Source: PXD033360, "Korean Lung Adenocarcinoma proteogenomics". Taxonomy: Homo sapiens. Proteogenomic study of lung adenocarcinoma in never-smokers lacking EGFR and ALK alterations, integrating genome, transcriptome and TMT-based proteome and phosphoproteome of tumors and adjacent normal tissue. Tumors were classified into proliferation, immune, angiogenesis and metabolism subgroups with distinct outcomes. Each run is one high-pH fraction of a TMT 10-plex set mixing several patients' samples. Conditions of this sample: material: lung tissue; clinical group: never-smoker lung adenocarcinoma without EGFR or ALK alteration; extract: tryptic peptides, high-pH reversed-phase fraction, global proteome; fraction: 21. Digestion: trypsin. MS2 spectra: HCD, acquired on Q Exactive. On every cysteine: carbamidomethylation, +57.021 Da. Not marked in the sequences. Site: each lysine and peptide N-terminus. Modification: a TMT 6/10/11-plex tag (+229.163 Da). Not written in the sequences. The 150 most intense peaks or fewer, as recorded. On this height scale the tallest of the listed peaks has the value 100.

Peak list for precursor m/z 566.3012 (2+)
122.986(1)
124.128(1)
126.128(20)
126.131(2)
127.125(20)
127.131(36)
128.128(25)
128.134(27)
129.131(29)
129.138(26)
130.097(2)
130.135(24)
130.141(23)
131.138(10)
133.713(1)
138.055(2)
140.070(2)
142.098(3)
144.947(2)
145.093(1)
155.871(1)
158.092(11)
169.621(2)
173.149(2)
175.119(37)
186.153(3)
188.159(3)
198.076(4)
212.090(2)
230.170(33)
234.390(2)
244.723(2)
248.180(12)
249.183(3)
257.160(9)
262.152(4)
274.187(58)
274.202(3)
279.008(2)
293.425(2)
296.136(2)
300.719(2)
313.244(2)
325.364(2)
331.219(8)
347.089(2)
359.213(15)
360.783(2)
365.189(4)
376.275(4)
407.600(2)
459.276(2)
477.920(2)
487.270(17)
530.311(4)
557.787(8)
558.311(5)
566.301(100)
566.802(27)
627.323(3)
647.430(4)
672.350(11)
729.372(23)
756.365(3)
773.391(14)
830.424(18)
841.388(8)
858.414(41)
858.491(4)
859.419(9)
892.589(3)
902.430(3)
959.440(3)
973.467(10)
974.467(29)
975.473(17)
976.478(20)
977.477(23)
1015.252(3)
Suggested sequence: EQANGEVR (prob. 0.99)
Elemental formula: C43[13C]4H79N14[15N]O17
Intensity explained: 78%
Stretches of unproven order: none
Peaks accounted for: 126.128 = reporter ion; 126.131 = reporter ion; 127.125 = reporter ion; 127.131 = reporter ion; 128.128 = reporter ion; 128.134 = reporter ion; 129.131 = reporter ion; 129.138 = reporter ion; 130.135 = reporter ion; 130.141 = reporter ion; 131.138 = reporter ion; 158.092 = y1-NH3; 175.119 = y1; 230.170 = whole tag; 257.160 = y2-NH3; 274.187 = y2; 331.219 = a1; 359.213 = b1; 459.276 = a2; 487.270 = b2; 530.311 = a3; 557.787 = prec-NH3++; 558.311 = b3; 566.301 = prec++; 566.802 = prec++ isotope; 627.323 = y6-H2O; 672.350 = b4; 729.372 = b5; 756.365 = y7-NH3; 773.391 = y7; 830.424 = a6; 841.388 = b6-NH3; 858.414 = b6; 859.419 = b6 isotope